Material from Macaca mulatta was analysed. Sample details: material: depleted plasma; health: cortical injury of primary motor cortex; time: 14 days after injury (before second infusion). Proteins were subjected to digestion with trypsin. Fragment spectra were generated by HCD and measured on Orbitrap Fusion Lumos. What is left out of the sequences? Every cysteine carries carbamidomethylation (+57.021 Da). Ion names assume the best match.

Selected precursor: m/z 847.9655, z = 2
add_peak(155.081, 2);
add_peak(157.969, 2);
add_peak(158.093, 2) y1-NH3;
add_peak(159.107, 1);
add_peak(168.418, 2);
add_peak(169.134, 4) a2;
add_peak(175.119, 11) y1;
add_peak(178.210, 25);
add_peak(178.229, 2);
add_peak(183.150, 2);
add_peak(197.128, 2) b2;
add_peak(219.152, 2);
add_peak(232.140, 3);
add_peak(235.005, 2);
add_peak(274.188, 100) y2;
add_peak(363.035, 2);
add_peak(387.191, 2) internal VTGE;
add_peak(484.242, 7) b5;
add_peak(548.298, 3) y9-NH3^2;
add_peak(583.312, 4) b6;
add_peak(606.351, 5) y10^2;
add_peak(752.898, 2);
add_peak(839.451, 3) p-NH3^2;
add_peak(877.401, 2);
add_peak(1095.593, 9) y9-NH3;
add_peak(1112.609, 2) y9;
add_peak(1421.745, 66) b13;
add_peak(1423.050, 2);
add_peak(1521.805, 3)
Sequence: PVTGEVPPRYPLDVR, probability 0.90
Share of listed intensity explained: 81%
Bond coverage: 5 of 14
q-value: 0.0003
Neutral mass: 1693.916 Da
Peptide ends: one end was not made by the enzyme